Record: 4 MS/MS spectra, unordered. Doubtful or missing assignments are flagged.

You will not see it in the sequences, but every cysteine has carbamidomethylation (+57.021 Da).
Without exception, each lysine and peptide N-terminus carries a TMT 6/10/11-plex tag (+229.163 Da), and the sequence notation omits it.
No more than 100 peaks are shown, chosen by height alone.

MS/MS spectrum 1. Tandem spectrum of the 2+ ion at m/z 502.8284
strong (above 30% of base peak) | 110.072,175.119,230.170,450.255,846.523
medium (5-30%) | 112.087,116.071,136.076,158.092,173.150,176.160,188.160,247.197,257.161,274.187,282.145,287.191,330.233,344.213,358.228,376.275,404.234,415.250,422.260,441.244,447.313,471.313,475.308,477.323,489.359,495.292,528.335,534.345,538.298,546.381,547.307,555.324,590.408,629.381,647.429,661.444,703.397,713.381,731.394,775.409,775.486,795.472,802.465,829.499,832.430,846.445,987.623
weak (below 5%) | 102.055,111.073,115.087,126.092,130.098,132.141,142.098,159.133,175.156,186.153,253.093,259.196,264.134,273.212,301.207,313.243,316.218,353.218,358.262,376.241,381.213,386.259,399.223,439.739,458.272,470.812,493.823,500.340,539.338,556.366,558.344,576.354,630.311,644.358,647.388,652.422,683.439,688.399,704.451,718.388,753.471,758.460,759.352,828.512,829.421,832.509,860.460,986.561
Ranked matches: none found

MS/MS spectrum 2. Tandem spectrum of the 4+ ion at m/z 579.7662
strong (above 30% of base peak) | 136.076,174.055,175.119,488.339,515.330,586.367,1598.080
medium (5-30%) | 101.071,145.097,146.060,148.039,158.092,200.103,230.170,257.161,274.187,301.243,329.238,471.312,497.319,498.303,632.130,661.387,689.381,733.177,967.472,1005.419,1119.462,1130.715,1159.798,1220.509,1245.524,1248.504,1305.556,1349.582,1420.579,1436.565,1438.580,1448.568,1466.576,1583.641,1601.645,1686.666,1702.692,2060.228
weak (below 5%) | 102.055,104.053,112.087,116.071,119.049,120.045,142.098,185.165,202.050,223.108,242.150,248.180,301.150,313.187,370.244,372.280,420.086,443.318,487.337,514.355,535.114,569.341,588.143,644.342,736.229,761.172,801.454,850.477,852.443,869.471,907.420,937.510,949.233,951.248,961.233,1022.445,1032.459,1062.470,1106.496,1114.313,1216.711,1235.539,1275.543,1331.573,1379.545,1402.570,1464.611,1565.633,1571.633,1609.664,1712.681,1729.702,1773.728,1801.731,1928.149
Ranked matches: unknown

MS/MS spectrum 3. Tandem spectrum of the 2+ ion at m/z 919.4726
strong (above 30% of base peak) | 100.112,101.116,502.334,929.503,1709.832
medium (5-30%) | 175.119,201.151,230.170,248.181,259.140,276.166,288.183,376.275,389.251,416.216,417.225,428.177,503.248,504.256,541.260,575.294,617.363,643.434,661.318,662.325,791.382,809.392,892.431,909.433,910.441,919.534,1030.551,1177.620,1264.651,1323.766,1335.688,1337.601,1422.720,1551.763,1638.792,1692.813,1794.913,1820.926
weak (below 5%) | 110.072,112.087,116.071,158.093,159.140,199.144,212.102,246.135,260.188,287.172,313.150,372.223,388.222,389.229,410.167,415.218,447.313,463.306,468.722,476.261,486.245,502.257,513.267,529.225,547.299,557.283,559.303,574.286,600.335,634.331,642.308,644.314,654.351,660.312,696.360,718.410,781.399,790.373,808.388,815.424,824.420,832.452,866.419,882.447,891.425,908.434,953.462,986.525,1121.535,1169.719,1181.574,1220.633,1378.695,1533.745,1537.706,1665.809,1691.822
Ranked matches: unassigned

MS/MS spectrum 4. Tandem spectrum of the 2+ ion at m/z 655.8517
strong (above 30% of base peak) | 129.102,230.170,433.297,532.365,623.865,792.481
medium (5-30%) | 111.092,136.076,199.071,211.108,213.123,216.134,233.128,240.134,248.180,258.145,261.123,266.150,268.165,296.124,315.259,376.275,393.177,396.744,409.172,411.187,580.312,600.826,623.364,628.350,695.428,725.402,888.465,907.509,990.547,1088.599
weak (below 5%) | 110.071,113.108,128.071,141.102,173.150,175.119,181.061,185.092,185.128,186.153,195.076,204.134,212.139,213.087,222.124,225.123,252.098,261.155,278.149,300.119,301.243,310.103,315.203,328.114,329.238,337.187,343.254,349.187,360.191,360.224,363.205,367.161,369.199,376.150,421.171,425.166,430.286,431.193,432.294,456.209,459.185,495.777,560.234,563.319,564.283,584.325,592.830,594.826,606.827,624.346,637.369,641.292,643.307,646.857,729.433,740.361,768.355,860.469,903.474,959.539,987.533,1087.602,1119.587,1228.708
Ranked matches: not identified

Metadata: This sample is of Staphylococcus aureus origin. Sample details: tmt mix: ticagrelor doses and temperatures (2D thermal proteome profiling). The digesting enzyme was trypsin. MS/MS acquired on Q Exactive.